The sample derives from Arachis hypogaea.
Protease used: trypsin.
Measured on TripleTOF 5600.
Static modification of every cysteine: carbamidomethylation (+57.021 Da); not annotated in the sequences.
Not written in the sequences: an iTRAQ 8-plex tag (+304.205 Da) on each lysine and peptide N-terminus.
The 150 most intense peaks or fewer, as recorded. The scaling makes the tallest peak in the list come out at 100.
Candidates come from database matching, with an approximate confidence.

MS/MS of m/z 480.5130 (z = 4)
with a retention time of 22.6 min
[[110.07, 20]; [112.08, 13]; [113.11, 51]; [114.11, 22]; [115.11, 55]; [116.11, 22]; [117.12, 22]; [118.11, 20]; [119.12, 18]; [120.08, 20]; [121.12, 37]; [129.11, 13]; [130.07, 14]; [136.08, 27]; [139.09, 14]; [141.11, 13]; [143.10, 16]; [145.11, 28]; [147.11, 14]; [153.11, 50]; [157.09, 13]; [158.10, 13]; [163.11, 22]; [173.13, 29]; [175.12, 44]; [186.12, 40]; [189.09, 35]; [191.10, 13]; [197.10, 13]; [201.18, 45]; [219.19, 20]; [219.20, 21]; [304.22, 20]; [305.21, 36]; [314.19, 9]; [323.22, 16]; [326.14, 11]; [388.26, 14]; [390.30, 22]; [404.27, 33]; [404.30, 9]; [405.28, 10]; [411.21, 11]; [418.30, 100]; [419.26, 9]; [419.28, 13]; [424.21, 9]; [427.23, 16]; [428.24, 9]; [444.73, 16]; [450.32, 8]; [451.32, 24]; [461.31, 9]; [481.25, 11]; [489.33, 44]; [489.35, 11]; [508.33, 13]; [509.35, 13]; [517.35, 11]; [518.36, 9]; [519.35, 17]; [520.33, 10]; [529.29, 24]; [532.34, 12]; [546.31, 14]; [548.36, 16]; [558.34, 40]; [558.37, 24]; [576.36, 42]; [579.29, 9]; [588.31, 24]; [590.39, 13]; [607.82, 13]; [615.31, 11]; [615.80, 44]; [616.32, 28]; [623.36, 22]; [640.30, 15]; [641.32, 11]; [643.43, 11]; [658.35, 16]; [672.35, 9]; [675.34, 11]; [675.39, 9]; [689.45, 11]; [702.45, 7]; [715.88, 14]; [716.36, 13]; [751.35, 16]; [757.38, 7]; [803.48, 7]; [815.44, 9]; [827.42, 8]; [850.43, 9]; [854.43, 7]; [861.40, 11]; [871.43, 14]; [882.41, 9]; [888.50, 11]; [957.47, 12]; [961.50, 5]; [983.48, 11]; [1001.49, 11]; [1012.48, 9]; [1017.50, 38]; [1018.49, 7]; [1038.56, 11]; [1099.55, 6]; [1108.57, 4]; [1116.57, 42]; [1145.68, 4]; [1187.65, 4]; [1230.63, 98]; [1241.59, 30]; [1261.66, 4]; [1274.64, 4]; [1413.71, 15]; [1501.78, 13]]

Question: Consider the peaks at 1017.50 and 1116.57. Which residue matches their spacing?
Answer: Peak-to-peak difference 99.07; matches valine (V), residue mass 99.07.

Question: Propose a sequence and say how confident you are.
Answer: LASINVENVETNRR
Match probability: 99%

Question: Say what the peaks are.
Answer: 175.12 (y1); 546.31 (y4); 444.73 (y7++); 1017.50 (y8); 1116.57 (y9); 1230.63 (y10); 615.80 (y10++); 672.35 (y11++); 715.88 (y12++); 1501.78 (y13); 418.30 (b1); 489.33 (b2); 576.36 (b3); 689.45 (b4); 803.48 (b5); 314.19 (y2-NH3); 529.29 (y4-NH3); 871.43 (y7-NH3); 1099.55 (y9-NH3); 1413.71 (y12-NH3); 390.30 (a1); 548.36 (a3); 305.21 (intact tag); 113.11 (reporter ion); 114.11 (reporter ion); 115.11 (reporter ion); 116.11 (reporter ion); 117.12 (reporter ion); 118.11 (reporter ion); 119.12 (reporter ion)

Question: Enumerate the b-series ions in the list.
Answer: b1, b2, b3, b4 and b5.

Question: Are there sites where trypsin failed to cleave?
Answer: 1, after R13.